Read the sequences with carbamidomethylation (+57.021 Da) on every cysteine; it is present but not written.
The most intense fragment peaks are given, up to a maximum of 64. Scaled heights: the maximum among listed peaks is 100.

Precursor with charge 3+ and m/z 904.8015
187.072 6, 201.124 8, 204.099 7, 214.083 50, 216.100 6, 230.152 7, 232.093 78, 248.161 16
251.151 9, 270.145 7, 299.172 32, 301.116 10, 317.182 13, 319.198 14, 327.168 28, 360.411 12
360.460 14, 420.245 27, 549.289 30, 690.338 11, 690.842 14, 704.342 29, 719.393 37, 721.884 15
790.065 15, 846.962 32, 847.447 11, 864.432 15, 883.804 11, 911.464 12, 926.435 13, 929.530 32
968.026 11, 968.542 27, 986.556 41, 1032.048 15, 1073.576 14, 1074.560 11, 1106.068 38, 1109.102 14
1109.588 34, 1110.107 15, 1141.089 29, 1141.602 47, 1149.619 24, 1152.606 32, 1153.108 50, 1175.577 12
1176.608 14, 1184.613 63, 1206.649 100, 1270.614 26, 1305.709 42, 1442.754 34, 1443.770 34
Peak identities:
- 248.161: y2 +TK
- 319.198: y3 +A
- 420.245: y4 +T
- 549.289: y5 +E
- 719.393: y7 +GI
- 929.530: y9 +PL
- 986.556: y10 +G
- 1149.619: y11 +Y
- 1206.649: y12 +G
- 1305.709: y13 +V
- 1442.754: y14 +H
- 721.884: y14 2+
- 846.962: y16 2+ +HL
- 1032.048: y19 2+ +ELQ
- 1141.089: y21 2+ +AM[Oxidation]
- 1184.613: y22 2+ +S
- 232.093: b3 +SGS
- 1270.614: b12
- 704.342: b13 2+ +H
- 230.152: y2-H2O
- 968.542: y10-H2O
- 1152.606: y22-CH4SO 2+
- 214.083: b3-H2O
- 327.168: b4-H2O
- 204.099: a3
- 201.124: internal-SI
- 251.151: internal-HL
- 1153.108: y22-CH4SO 2+ isotope
- 1443.770: y14 isotope
Plausible peptides:
* SGSISAM[Oxidation]ELQHLHVGYGPLGIETATK (confidence 99%)
PTMs: oxidation on M7 | Formula: C118H190N32O39S | Mass error: +8.8 ppm | Share of listed intensity explained: 70% | Bonds covered: 16 of 25 | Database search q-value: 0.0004 | Protein: Penta-EF hand domain-containing protein 1 (pefA, Q95YL5) | Protein positions: 50-75 | Species: Dictyostelium discoideum

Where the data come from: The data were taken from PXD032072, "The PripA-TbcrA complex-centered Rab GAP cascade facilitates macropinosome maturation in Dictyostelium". The sample under study is from Dictyostelium discoideum. The study identifies the PripA-TbcrA complex acting as a Rab GAP cascade during macropinosome maturation in Dictyostelium. Proteins bound to PripA-GFP were pulled down with anti-GFP beads, separated by SDS-PAGE, and each lane was cut into three slices for LC-MS/MS. Proteolytic enzyme: trypsin. Fragmentation was carried out by HCD, with Q Exactive as the instrument.